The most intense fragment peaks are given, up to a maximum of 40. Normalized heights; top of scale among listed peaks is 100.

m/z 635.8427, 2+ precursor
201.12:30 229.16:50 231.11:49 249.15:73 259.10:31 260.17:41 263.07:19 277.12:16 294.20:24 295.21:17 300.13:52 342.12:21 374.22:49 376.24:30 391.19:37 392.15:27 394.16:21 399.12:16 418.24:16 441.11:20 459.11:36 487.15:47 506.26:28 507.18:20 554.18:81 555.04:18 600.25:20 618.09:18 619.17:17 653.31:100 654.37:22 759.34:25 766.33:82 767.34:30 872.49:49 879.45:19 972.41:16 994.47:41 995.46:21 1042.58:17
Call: EFDLLVYMLK (near certain)
Precursor mass error: +2.3 ppm
Bond coverage: 7 of 9
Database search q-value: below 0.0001
Organism: Bacillus subtilis
Peak labels: 653.31 y5 | 766.33 y6 | 554.18 y4 | 249.15 a2 | 487.15 b4-18 | 260.17 y2 | 994.47 y8 | 391.19 y3 | 259.10 b2-18 | 767.34 y6 isotope | 654.37 y5 isotope | 995.46 y8 isotope | 600.25 b5-18 | 879.45 y7 | 555.04 y4 isotope | 277.12 b2

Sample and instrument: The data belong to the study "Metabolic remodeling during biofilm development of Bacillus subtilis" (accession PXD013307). Sample: Bacillus subtilis subsp. subtilis NCIB 3610 = ATCC 6051 = DSM 10. Recorded for this sample: strain: NCIB 3610; material: pellicle biofilm cells; time: 28 h. Digestion protease: trypsin. Fragmentation used: HCD. Low-resolution MS/MS; allow 0.5 m/z on fragment masses.